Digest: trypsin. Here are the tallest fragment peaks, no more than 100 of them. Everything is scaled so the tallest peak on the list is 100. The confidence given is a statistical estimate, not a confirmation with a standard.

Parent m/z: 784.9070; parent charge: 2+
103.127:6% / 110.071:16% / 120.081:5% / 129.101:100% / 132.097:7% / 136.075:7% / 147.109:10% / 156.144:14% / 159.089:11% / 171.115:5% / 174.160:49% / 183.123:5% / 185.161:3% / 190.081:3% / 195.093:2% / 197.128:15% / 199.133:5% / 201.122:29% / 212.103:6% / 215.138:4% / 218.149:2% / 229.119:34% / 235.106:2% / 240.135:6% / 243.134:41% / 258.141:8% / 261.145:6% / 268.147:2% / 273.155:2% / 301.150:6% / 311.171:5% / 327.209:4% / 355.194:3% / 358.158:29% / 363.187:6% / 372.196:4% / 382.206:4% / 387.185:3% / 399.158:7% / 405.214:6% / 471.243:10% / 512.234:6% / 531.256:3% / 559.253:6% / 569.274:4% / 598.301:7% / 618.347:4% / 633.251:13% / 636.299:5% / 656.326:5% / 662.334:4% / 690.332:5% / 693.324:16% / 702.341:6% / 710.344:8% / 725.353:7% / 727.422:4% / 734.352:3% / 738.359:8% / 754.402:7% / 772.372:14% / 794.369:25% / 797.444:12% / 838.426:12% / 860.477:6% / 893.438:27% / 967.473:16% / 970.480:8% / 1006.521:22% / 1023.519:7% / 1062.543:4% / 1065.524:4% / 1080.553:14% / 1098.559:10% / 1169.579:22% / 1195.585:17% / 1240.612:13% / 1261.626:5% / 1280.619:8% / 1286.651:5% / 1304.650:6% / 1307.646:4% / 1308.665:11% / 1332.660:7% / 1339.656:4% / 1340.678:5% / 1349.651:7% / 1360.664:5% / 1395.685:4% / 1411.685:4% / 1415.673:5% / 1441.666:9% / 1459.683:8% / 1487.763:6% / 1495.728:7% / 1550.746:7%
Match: VGTAAYLVTGSWSEK (high)
PTMs: none
Chemical formula: C71H109N17O23
Calculated mass: 1567.7882 Da
Intensity explained: 31%
Order not shown by the fragments: V1-T3, S11-W12, S13-K15
Ion assignments:
363.187 → y3 +SEK
636.299 → y5 +SW
693.324 → y6 +G
794.369 → y7 +T
893.438 → y8 +V
1006.521 → y9 +L
1169.579 → y10 +Y
1240.612 → y11 +A
656.326 → y12(2+) +A
258.141 → b3 +VGT
531.256 → y4-H2O
1395.685 → y13-NH3
240.135 → b3-H2O
311.171 → b4-H2O
382.206 → b5-H2O
129.101 → a2
301.150 → internal-GTAA
136.075 → imm. Y
159.089 → imm. W